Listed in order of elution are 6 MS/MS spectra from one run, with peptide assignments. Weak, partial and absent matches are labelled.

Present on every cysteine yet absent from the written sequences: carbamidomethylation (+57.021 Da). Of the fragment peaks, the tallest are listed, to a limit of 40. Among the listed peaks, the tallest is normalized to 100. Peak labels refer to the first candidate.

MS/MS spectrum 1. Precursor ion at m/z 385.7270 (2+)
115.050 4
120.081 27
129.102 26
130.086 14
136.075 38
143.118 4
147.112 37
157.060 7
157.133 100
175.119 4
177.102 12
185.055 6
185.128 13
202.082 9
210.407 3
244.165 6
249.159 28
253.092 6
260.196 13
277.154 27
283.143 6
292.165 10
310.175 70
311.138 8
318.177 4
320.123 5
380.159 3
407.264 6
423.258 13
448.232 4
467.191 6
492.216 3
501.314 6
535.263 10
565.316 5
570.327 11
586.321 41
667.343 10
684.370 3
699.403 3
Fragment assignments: no assignments
Sequence: no confident match

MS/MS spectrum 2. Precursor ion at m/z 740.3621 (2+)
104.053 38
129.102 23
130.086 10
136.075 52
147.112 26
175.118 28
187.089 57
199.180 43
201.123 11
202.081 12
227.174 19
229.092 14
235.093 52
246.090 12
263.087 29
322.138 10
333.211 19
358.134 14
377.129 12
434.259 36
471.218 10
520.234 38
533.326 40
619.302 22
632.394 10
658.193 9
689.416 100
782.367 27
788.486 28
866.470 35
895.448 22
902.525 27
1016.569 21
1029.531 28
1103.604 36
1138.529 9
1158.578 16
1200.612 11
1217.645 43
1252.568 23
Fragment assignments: {"y1 +K": 147.112, "y3 +SV": 333.211, "y4 +T": 434.259, "y5 +V": 533.326, "y6 +V": 632.394, "y7 +G": 689.416, "y8 +V": 788.486, "y9 +N": 902.525, "y10 +N": 1016.569, "y11 +S": 1103.604, "y12 +N": 1217.645, "b2 +MM": 263.087, "b3 +N": 377.129, "y1-H2O": 129.102, "y1-NH3": 130.086, "y12-NH3": 1200.612, "a2": 235.093, "VT internal": 201.123, "NS internal": 202.081, "NN internal": 229.092, "MN internal": 246.090, "imm. M": 104.053}
Sequence: MMNSNNVGVVTSVK
Assignment confidence: 90%
Mass error: -8.4 ppm | From protein: Disks large homolog 1-like isoform X1 (LOC116289964, A0A6P8HAY6) | Order not fixed by the main ion series: S12-V13

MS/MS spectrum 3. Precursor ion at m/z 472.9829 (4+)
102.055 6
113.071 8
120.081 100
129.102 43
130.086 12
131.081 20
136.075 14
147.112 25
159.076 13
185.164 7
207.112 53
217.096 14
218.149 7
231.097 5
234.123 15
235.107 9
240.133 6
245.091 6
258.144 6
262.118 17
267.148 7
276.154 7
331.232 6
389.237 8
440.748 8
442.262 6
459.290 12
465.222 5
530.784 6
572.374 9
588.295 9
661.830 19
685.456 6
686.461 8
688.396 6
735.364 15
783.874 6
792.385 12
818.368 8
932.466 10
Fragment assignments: {"y1 +K": 147.112, "y2 +E": 276.154, "y3 +L": 389.237, "y6 +NGK": 688.396, "y8 +DE": 932.466, "y9^2+ +K": 530.784, "y10^2+ +D": 588.295, "y11^2+ +F": 661.830, "y12^2+ +F": 735.364, "y13^2+ +N": 792.385, "b2 +AS": 159.076, "y1-H2O": 129.102, "y1-NH3": 130.086, "y2-H2O": 258.144, "y13-NH3^2+": 783.874, "a2": 131.081, "SF-CO internal": 207.112, "SF-H2O internal": 217.096, "FN-CO internal": 234.123, "SF internal": 235.107, "FN internal": 262.118, "imm. E": 102.055, "imm. F": 120.081}
Sequence: ASFNFFDKDENGKLEK
Assignment confidence: 99%
Mass error: +1.2 ppm | From protein: Alpha-actinin-1-like (LOC116297027, A0A6P8HXB0) | Order not fixed by the main ion series: A1-S2, D9-E10, N11-K13

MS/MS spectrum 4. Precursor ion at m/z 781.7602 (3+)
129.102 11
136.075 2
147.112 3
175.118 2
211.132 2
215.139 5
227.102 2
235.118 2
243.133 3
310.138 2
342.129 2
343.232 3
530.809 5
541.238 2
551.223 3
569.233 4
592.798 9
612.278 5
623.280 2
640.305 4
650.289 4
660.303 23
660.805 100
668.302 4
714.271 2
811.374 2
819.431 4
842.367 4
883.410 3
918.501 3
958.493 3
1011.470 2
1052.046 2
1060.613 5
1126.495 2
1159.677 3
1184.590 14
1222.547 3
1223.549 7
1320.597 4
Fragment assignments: {"y1 +K": 147.112, "y3 +PV": 343.232, "y8": 958.493, "y10 +PE": 1184.590, "y10^2+": 592.798, "b9": 1060.613, "b9^2+": 530.809, "b10 +V": 1159.677, "y1-H2O": 129.102}
Sequence: LKPHLLTQEVPEDWDAKPVK
Assignment confidence: 90%
Mass error: -2.0 ppm | From protein: Protein disulfide-isomerase (LOC116295368, A0A6P8I2E5) | Order not fixed by the main ion series: L1-E9, P11-E12, D13-K17, P18-V19

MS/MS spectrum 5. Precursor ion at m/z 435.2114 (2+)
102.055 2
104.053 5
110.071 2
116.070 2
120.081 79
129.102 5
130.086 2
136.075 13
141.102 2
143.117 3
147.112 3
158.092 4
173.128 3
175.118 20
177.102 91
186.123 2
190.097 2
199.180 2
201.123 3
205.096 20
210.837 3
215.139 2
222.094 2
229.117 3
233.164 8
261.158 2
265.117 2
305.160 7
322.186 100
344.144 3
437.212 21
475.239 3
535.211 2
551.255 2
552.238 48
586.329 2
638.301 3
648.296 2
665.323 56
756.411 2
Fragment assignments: {"y1 +R": 175.118, "y2 +F": 322.186, "y3 +D": 437.212, "y4 +D": 552.238, "y5 +I": 665.323, "b2 +GF": 205.096, "y1-NH3": 158.092, "y2-NH3": 305.160, "y4-NH3": 535.211, "y5-NH3": 648.296, "a2": 177.102, "ID-CO internal": 201.123, "ID internal": 229.117, "FI-CO internal": 233.164, "FI internal": 261.158, "IDD internal": 344.144, "imm. F": 120.081}
Sequence: GFIDDFR
Assignment confidence: 99%
Mass error: +0.4 ppm | From protein: Uncharacterized protein LOC116289442 (LOC116289442, A0A6P8H761) | Order not fixed by the main ion series: G1-F2

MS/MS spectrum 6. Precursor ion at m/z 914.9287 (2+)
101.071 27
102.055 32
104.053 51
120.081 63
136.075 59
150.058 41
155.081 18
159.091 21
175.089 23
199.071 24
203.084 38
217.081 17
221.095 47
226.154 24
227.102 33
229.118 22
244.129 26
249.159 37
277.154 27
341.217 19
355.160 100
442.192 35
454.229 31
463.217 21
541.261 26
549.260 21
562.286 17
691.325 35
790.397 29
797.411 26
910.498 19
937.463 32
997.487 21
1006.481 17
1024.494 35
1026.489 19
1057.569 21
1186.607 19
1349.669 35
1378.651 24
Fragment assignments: no assignments
Sequence: no confident match

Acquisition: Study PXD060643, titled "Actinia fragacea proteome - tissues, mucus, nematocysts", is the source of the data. The sample was sourced from Actinia fragacea. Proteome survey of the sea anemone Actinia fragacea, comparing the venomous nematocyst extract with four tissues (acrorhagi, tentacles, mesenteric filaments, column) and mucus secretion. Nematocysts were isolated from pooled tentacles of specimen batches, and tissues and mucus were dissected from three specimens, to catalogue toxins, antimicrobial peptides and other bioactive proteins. The enzyme used for digestion was trypsin. Which instrument? Q Exactive HF.